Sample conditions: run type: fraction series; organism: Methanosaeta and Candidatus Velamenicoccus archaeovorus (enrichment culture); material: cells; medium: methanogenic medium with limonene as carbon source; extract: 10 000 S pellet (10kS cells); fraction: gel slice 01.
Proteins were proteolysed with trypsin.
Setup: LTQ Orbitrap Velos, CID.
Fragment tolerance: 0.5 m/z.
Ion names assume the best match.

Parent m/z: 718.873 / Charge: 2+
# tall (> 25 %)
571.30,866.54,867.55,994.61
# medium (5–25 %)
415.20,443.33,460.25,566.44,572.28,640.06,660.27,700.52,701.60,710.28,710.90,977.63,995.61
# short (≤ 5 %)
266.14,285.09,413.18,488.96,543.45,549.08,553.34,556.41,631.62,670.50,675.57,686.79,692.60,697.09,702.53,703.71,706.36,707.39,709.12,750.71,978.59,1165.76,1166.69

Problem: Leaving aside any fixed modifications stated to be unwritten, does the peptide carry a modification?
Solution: No, none to report.

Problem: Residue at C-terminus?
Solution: That is arginine (R).

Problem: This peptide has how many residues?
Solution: 13 residues long.

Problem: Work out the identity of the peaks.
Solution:
y(5)+ 556.41
y(6)+ 670.50
y(8)+ 866.54
y(10)++ 566.44
y(11)++ 640.06
y(12)++ 675.57
b(5)+ 571.30
b(11)+ 1165.76
b(5)-H2O+ 553.34
a(4)+ 415.20
a(5)+ 543.45
y(4)+ or b(4)+ 443.33
y(9)+ or b(9)+ 994.61
prec-H2O++ 710.28
b(5)+ M+1 572.28
y(8)+ M+1 867.55
b(11)+ M+1 1166.69

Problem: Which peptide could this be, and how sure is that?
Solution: SAFHQPVNIGNPR - confident, 99%

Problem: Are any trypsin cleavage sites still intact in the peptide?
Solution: Zero missed sites.

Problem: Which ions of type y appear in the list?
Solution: y5, y6, y8, y10, y11 and y12.

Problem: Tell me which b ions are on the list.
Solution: b5 and b11.

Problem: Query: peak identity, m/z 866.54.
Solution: The peak at m/z 866.54 comes from y(8)+, that is, the last 8 residues (PVNIGNPR), charge 1+.